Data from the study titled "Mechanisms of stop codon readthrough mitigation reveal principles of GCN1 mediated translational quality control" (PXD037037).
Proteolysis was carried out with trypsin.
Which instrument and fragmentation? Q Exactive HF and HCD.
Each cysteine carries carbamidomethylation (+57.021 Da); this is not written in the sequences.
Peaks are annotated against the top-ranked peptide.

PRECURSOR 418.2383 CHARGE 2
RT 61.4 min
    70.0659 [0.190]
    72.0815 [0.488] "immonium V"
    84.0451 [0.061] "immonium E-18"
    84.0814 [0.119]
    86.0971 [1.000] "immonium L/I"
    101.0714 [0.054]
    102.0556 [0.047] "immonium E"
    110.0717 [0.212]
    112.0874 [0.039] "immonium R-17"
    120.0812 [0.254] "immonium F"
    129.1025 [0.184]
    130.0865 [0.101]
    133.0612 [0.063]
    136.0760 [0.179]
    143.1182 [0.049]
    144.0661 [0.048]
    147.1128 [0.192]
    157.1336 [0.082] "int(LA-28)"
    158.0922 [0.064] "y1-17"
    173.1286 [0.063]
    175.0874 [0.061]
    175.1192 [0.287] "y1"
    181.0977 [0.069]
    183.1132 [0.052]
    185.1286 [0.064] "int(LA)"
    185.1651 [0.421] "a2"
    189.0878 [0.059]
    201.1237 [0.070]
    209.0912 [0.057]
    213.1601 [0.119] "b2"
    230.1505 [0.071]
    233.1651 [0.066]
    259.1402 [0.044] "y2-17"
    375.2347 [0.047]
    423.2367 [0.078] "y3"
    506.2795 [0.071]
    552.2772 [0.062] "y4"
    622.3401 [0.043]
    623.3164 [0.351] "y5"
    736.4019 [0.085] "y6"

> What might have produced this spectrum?
1. VLAEFTR 98%

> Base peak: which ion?
The m/z 86.0971 peak is immonium L/I, meaning the immonium ion of leucine or isoleucine.

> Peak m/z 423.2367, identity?
The ion at m/z 423.2367 is y3, corresponding to the last 3 residues (FTR), charge 1+.

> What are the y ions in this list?
y1, y3, y4, y5 and y6.